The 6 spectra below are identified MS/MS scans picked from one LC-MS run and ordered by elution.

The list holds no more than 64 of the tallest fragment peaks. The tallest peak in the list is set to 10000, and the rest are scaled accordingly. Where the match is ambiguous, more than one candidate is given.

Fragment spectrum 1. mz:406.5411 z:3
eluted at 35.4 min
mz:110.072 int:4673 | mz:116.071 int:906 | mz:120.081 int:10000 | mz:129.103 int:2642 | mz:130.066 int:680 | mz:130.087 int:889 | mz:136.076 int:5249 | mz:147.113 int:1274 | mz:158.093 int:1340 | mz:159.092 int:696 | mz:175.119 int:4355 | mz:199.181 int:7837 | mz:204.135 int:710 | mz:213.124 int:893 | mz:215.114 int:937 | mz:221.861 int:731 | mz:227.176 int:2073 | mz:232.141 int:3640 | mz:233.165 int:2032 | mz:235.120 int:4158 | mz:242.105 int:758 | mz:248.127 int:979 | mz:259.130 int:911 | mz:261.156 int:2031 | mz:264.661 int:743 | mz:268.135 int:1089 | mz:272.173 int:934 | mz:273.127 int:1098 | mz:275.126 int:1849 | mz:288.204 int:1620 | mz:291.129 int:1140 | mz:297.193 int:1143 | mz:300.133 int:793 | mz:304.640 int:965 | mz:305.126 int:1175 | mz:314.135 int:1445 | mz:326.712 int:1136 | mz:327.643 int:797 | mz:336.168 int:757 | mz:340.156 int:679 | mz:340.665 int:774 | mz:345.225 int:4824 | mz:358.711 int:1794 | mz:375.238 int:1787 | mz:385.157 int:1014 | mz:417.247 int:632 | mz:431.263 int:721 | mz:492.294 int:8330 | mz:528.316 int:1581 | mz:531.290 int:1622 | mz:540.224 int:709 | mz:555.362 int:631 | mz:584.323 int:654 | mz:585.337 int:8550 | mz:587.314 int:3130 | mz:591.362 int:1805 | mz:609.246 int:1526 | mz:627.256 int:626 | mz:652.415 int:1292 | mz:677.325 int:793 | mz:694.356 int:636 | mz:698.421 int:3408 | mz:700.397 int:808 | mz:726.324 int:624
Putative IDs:
1. HPTM[Oxidation]GSVFIGR [99%]
Bonds covered: 9 of 10
Identified fragments:
175.119 y1 +R
232.141 y2 +G
345.225 y3 +I
492.294 y4 +F
591.362 y5 +V
235.120 b2 +HP
336.168 b3 +T
242.105 b4^2 +M[Oxidation]
540.224 b5 +G
627.256 b6 +S
314.135 b6^2
726.324 b7 +V
158.093 y1-17
215.114 y2-17
609.246 b6-18
305.126 b6-18^2
110.072 imm(H)
120.081 imm(F)

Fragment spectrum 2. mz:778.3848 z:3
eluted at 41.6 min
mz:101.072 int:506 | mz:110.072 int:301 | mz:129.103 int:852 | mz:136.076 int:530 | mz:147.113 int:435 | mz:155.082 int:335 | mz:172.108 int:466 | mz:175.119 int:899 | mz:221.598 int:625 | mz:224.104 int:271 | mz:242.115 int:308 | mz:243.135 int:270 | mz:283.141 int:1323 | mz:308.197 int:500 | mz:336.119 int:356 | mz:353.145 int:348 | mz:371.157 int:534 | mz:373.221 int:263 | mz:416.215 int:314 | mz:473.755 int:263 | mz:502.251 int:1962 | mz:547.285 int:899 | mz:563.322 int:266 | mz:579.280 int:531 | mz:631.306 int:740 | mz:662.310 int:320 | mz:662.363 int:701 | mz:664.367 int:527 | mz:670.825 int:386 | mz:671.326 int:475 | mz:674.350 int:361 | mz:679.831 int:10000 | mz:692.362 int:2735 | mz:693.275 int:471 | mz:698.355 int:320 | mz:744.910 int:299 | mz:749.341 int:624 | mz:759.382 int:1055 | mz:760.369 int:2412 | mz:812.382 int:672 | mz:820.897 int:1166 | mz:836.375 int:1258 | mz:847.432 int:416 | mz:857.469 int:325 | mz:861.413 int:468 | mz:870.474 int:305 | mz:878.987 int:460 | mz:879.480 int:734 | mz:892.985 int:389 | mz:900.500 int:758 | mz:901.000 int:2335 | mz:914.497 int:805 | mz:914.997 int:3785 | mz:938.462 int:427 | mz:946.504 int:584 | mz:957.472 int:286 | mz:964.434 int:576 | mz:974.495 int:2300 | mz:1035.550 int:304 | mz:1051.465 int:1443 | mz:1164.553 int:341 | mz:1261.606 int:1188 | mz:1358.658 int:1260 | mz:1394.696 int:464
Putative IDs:
1. TGKEYIPGQPPLSQSSDSSPTR selected as M+1 [90%]
Bonds covered: 14 of 21
Identified fragments:
175.119 y1 +R
373.221 y3 +PT
547.285 y5 +SS
662.310 y6 +D
749.341 y7 +S
836.375 y8 +S
964.434 y9 +Q
1051.465 y10 +S
1164.553 y11 +L
1261.606 y12 +P
631.306 y12^2
1358.658 y13 +P
679.831 y13^2
820.897 y16^2 +PGQ
416.215 b4
579.280 b5 +Y
692.362 b6 +I
974.495 b9 +PGQ
670.825 y13-18^2
671.326 y13-17^2
812.382 y16-17^2
674.350 b6-18
957.472 b9-17
664.367 a6
946.504 a9
155.082 int. PG
283.141 int. PGQ
308.197 int. PPL
101.072 imm(Q)
136.076 imm(Y)

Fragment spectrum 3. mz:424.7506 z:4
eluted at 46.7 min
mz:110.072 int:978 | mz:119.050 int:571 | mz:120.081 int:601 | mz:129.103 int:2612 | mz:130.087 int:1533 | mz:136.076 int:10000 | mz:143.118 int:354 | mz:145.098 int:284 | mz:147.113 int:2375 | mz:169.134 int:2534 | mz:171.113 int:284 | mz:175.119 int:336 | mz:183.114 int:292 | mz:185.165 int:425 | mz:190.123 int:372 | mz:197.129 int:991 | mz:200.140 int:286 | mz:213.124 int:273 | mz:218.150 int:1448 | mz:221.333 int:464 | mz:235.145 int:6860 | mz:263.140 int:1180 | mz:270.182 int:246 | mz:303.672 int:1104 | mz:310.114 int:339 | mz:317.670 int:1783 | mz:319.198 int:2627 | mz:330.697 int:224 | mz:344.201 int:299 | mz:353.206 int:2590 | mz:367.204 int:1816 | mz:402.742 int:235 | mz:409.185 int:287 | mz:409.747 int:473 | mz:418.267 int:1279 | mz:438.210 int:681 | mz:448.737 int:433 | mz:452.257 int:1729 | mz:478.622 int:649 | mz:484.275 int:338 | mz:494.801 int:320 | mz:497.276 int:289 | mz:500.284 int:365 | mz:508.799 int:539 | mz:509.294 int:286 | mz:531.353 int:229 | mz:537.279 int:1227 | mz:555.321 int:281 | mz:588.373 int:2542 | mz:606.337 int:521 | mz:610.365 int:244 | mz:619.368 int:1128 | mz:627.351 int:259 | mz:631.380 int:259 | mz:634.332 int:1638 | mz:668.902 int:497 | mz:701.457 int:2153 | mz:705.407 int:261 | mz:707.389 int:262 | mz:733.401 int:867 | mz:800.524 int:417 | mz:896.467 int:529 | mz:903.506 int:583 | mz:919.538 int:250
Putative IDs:
1. YVPVKGDHVIGIVTAK [99%]
Bonds covered: 12 of 15
Identified fragments:
147.113 y1 +K
218.150 y2 +A
319.198 y3 +T
418.267 y4 +V
531.353 y5 +I
588.373 y6 +G
701.457 y7 +I
800.524 y8 +V
555.321 y11^2 +GDH
619.368 y12^2 +K
668.902 y13^2 +V
478.622 y14^3 +P
263.140 b2 +YV
896.467 b8
448.737 b8^2
129.103 y1-18
130.087 y1-17
200.140 y2-18
610.365 y12-18^2
627.351 b6-17
235.145 a2
143.118 int. IG-28
169.134 int. VP-28
171.113 int. IG
197.129 int. VP
270.182 int. VIG
310.114 int. GDH
409.185 int. GDHV
438.210 int. KGDH
497.276 int. PVKGD
634.332 int. PVKGDH
110.072 imm(H)
136.076 imm(Y)

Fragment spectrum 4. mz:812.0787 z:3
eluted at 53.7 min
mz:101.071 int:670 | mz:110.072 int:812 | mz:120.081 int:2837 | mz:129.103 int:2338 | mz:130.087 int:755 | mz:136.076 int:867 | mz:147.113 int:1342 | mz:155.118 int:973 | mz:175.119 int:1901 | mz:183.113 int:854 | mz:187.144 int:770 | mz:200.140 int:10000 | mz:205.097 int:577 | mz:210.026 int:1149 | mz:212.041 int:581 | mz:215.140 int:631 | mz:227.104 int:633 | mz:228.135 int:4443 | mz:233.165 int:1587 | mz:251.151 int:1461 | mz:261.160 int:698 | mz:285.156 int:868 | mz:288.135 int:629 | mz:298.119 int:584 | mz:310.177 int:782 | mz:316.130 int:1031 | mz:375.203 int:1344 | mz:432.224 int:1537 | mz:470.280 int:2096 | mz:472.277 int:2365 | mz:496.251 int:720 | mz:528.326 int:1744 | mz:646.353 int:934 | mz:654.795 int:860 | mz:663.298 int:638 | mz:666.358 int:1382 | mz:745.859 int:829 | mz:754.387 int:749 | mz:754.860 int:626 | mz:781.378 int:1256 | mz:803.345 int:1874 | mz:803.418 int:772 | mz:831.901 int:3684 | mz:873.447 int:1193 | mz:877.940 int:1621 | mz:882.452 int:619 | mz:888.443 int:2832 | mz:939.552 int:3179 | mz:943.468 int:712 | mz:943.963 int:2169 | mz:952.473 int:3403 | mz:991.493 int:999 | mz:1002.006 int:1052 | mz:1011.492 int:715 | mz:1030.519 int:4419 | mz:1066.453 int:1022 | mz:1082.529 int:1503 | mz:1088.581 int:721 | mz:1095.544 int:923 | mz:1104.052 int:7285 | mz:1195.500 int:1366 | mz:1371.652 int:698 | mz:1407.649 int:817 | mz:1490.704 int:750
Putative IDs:
1. NIFGVQLTASGEESKSEEPAGKR [99%]
Bonds covered: 12 of 22
Identified fragments:
175.119 y1 +R
528.326 y5
873.447 y8 +SEE
1490.704 y14
745.859 y14^2
781.378 y15^2 +A
831.901 y16^2 +T
888.443 y17^2 +L
952.473 y18^2 +Q
1002.006 y19^2 +V
1030.519 y20^2 +G
1104.052 y21^2 +F
228.135 b2 +NI
375.203 b3 +F
432.224 b4 +G
1088.581 b11
943.468 y18-18^2
943.963 y18-17^2
1095.544 y21-17^2
200.140 a2
187.144 int. LT-28
205.097 int. FG
215.140 int. LT
227.104 int. EP
233.165 int. IF-28
261.160 int. IF
285.156 int. GVQ
101.071 imm(Q)
120.081 imm(F)

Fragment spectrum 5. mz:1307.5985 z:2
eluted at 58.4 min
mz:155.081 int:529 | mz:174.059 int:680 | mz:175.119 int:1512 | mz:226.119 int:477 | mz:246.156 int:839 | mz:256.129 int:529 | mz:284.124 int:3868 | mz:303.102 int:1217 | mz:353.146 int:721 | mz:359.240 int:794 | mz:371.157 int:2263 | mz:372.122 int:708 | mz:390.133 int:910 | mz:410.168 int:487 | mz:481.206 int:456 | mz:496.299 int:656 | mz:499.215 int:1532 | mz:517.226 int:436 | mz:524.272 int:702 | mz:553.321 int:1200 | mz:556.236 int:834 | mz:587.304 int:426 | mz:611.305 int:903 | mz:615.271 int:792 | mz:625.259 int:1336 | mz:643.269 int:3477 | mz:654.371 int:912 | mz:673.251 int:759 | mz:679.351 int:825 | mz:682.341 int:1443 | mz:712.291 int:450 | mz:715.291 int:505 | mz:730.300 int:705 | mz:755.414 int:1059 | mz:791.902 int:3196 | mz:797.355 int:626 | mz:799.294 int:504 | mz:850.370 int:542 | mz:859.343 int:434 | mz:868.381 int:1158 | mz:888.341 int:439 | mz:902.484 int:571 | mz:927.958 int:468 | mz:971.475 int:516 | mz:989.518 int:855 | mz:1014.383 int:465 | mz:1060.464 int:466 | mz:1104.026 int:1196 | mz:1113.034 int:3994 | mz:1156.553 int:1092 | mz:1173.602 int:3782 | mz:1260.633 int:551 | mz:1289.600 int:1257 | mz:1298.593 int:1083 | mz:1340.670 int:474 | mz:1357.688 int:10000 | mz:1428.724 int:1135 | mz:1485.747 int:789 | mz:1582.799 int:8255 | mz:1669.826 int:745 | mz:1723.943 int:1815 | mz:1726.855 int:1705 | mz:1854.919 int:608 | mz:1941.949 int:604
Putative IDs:
1. [Acetyl]-MESPGESGAGSPGAPSPSSFTTGHLAR [99%]
Bonds covered: 22 of 26
Identified fragments:
175.119 y1 +R
246.156 y2 +A
359.240 y3 +L
496.299 y4 +H
553.321 y5 +G
654.371 y6 +T
755.414 y7 +T
902.484 y8 +F
989.518 y9 +S
1173.602 y11 +PS
1260.633 y12 +S
1357.688 y13 +P
679.351 y13^2
1428.724 y14 +A
1485.747 y15 +G
1582.799 y16 +P
791.902 y16^2
1669.826 y17 +S
1726.855 y18 +G
1854.919 y20 +GA
927.958 y20^2
1941.949 y21 +S
971.475 y21^2
1113.034 y24^2 +PGE
1156.553 y25^2 +S
174.059 b1 +[Acetyl]-M
303.102 b2 +E
390.133 b3 +S
673.251 b6 +PGE
888.341 b9 +SGA
1340.670 y13-17
1104.026 y24-18^2
372.122 b3-18
799.294 b8-18
1014.383 b11-18
1298.593 parent-18^2
155.081 int. PG
226.119 int. PGA
256.129 int. APS
284.124 int. PGE
371.157 int. ESPG
499.215 int. PGESGA

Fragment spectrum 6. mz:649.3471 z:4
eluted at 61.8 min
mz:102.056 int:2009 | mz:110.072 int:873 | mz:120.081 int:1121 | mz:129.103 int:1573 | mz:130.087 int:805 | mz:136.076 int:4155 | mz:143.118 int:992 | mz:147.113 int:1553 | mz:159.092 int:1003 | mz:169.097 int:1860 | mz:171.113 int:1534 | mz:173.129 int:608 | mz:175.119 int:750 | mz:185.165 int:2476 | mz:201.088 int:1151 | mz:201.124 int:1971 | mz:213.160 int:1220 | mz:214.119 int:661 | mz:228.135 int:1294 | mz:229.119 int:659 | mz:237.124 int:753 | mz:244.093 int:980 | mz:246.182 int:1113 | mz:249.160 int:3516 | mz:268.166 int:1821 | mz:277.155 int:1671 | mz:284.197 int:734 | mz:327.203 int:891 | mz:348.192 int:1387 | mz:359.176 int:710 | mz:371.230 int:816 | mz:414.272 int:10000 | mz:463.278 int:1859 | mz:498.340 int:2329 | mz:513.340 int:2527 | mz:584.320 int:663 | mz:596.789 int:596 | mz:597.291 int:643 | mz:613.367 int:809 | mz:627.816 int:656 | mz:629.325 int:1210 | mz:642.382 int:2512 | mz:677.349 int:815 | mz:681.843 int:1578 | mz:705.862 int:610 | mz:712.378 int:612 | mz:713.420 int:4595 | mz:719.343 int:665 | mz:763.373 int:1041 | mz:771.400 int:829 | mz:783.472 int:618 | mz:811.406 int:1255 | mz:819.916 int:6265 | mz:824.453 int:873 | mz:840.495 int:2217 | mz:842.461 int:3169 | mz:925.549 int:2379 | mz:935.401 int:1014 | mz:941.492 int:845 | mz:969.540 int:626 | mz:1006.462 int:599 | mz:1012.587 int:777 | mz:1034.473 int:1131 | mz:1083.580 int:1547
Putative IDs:
1. LYAVHQEGNKNVGLDIEAEVPAVK selected as M+1 [90%]
Bonds covered: 15 of 23
Identified fragments:
147.113 y1 +K
246.182 y2 +V
414.272 y4 +PA
513.340 y5 +V
642.382 y6 +E
713.420 y7 +A
842.461 y8 +E
941.492 y18^2
277.155 b2 +LY
348.192 b3 +A
584.320 b5 +VH
712.378 b6 +Q
627.816 b11^2
677.349 b12^2 +V
705.862 b13^2 +G
819.916 b15^2 +LD
129.103 y1-18
130.087 y1-17
824.453 y8-18
811.406 b15-17^2
249.160 a2
143.118 int. AV-28
169.097 int. PA
171.113 int. AV
201.088 int. EA
201.124 int. LD-28
214.119 int. NV
229.119 int. LD
268.166 int. VPA
102.056 imm(E)
110.072 imm(H)
136.076 imm(Y)

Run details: The sample material stems from Homo sapiens. The sample: material: bladder tissue; method: LC-MS/MS, Q Exactive HF. Proteins were subjected to digestion with trypsin. For these spectra the fragmentation method was HCD.